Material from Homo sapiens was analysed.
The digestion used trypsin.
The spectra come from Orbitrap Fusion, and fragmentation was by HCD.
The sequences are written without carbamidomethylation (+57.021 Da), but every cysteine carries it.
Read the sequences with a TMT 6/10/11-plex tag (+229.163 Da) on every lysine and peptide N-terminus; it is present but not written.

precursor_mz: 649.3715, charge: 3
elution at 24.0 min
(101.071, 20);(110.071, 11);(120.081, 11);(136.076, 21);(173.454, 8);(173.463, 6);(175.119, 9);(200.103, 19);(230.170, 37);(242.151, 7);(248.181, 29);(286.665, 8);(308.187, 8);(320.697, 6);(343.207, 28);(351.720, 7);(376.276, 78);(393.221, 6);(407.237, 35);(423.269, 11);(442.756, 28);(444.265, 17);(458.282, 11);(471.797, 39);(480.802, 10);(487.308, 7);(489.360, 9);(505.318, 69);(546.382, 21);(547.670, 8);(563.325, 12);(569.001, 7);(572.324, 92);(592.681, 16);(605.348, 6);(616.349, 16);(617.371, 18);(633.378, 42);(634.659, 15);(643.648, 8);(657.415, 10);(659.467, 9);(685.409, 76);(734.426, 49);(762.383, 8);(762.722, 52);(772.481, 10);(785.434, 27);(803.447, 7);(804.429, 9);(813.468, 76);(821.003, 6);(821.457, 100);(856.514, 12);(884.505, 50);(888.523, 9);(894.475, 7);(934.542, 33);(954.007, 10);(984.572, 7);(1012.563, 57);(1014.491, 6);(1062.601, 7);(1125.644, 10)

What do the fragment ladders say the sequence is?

The neutral mass calculated from the precursor m/z 649.3715 and charge 3+ is 1945.093 Da.

y series, C-terminal end first, starting from the mass of water plus a proton (19.018):
y1 376.276: +357.258 = K(+229.16)
y2 505.318: +129.042 = E
y3 633.378: +128.060 = Q
y4 734.426: +101.048 = T
y5 821.457: +87.031 = S
y6 934.542: +113.085 = L/I
y7 1062.601: +128.059 = Q
From the last y ion up to MH+: 883.50 = an open gap

b ions: N-terminus first, starting mass one proton (1.007):
b2 444.265: +443.258 = a gap (could be D + V, after taking off the terminal +229.16, in either order)
b3 572.324: +128.059 = Q
b4 685.409: +113.085 = L/I
b5 813.468: +128.059 = Q
b6 884.505: +71.037 = A
b7 1012.563: +128.058 = Q
b8 1125.644: +113.081 = L/I

That gives [443.258]QLQAQLSTQEK; these steps do not settle the rest. L is written for L/I.

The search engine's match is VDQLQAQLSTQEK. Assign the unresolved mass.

(tmt)-VD accounts for the 443.258 gap (calc. 443.258).
The whole peptide comes to 1945.089 Da, against 1945.093 measured.

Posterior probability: 99%
Annotation: y1+ +K at 376.276; y2+ +E at 505.318; y3+ +Q at 633.378; y4+ +T at 734.426; y5+ +S at 821.457; y6+ +L at 934.542; y7+ +Q at 1062.601; b2+ +VD at 444.265; b3+ +Q at 572.324; b4+ +L at 685.409; b5+ +Q at 813.468; b6+ +A at 884.505; b7+ +Q at 1012.563; b8+ +L at 1125.644; y2-H2O+ at 487.308; y3-NH3+ at 616.349; y3-H2O++ at 308.187; y5-H2O+ at 803.447; y5-NH3+ at 804.429; a4+ at 657.415; a6+ at 856.514; a7+ at 984.572; internal-QA at 200.103; internal-QL at 242.151; immonium Q at 101.071; whole tag at 230.170